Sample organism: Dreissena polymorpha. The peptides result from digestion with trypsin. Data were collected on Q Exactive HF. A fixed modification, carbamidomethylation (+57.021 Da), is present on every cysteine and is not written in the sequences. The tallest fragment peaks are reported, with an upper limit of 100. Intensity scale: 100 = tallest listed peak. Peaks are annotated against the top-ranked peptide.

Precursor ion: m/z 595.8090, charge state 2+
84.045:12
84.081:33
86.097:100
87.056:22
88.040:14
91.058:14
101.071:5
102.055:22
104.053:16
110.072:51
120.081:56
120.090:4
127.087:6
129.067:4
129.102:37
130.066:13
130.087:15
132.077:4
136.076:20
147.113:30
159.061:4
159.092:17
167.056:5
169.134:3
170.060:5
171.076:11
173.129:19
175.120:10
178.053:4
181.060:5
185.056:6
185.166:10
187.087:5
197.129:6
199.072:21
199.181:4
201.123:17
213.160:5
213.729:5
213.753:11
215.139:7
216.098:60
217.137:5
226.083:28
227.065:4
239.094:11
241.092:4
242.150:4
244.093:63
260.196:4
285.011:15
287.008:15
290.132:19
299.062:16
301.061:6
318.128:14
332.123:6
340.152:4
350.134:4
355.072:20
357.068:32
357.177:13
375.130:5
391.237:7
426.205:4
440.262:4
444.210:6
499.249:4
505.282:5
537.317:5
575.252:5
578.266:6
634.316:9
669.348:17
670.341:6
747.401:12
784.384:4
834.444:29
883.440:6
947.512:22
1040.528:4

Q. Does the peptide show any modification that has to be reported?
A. None to report.

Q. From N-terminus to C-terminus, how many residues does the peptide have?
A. 10 residues in total.

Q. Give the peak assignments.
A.
ion	m/z
y1	147.113
y2	260.196
y3	391.237
y4	505.282
y5	634.316
y6	747.401
y7	834.444
y8	947.512
b2	244.093
b3	357.177
b4	444.210
y1-H2O	129.102
y1-NH3	130.087
b2-H2O	226.083
b2-NH3	227.065
b3-NH3	340.152
b4-H2O	426.205
a1	87.056
a2	216.098
ENM internal	375.130
imm. E-H2O	84.045
imm. K-NH3	84.081
imm. L/I	86.097
imm. E	102.055
imm. M	104.053

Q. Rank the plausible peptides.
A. NELSIENMLK, 99%

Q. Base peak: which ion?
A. m/z 86.097 represents imm. L/I, namely the immonium ion of leucine or isoleucine.